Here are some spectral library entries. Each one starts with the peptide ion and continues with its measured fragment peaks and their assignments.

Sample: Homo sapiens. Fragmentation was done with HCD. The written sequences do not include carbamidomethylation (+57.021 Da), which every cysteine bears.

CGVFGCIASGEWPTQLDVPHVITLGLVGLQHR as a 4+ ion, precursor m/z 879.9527
- (120.081,11%) F immonium
- (130.065,11%)
- (159.092,100%) W immonium
- (175.119,8%) y1
- (199.108,7%) internal PT
- (218.059,14%) b2
- (274.100,6%)
- (289.133,9%) a3
- (309.156,8%) internal PTQ-H2O
- (317.127,35%) b3
- (327.166,11%) internal PTQ
- (440.242,7%)
- (464.196,7%) b4
- (555.276,13%) internal PTQLD
- (610.342,28%) y5
- (654.347,10%) internal PTQLDV
- (681.247,11%) b6
- (709.410,14%) y6
- (731.754,25%) y20³⁺
- (770.460,26%) y14²⁺
- (793.784,9%) y21³⁺
- (794.333,12%) b7
- (819.998,9%) y15²⁺
- (865.365,13%) b8
- (866.505,9%)
- (877.509,19%) y16²⁺
- (934.049,17%) y17²⁺
- (934.552,22%) y17²⁺+i
- (989.562,7%) y18-NH3²⁺
- (998.079,10%) y18²⁺
- (1048.607,16%) y19²⁺
- (1088.121,10%) y20-H2O²⁺
- (1093.650,14%) y10
- (1097.130,73%) y20²⁺
- (1138.465,30%) b11
- (1190.172,9%) y21²⁺
- (1206.735,15%) y11
- (1324.542,12%) b12
- (1327.230,6%)
- (1539.914,16%) y14
ID confidence: 0.99

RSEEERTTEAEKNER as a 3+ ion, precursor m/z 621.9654
- (129.102,33%)
- (136.062,17%)
- (157.098,7%)
- (157.109,7%) y1-H2O
- (158.093,8%) y1-NH3
- (175.119,33%) y1
- (254.114,6%)
- (304.163,7%) y2
- (373.185,10%) b3
- (394.189,10%) b6²⁺
- (418.205,6%) y3
- (487.233,27%)
- (502.226,27%) b4
- (545.761,6%)
- (546.299,13%) y4
- (595.951,6%)
- (601.619,7%)
- (601.953,19%)
- (607.291,19%)
- (610.617,19%)
- (613.299,10%)
- (615.961,31%) precursor-H2O³⁺
- (616.290,100%) precursor-NH3³⁺
- (617.309,14%) y10²⁺
- (631.272,5%) b5
- (659.793,14%) b11²⁺
- (673.331,7%) y11-NH3²⁺
- (681.834,32%) y11²⁺
- (723.848,7%) b12²⁺
- (746.381,17%) y6
- (780.872,6%) b13²⁺
- (831.393,8%)
- (831.895,12%)
- (845.386,21%) b14²⁺
- (853.902,11%)
- (854.394,29%) y14²⁺
- (876.406,17%)
- (902.920,25%)
- (973.461,26%)
- (1077.525,7%) y9
ID confidence: 0.99

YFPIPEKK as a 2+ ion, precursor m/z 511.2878
- (120.081,24%) F immonium
- (129.102,9%) y1-H2O
- (130.086,1%) y1-NH3
- (136.076,52%) Y immonium
- (147.113,3%) y1
- (183.149,29%) internal PI-CO
- (199.108,2%) internal PE-CO
- (211.144,16%) internal PI
- (223.155,1%)
- (227.103,9%) internal PE
- (238.123,2%)
- (240.134,2%) internal EK-H2O
- (251.150,3%)
- (257.197,2%) y2-H2O
- (258.146,1%) internal EK
- (275.208,17%) y2
- (283.144,100%) a2
- (286.139,1%)
- (300.155,1%)
- (311.139,17%) b2
- (347.218,1%) y6-H2O²⁺
- (355.198,20%) internal PEK
- (356.226,21%) y6²⁺
- (373.206,2%)
- (386.240,1%) y3-H2O
- (404.251,1%) y3
- (408.191,1%) b3
- (429.757,4%) y7²⁺
- (437.240,4%) internal PIPE
- (465.282,1%)
- (483.292,6%) y4-H2O
- (501.303,100%) y4
- (565.335,4%) internal PIPEK
- (583.346,2%)
- (614.388,6%) y5
- (693.431,1%) y6-H2O
- (711.440,94%) y6
- (858.505,3%) y7
ID confidence: 0.99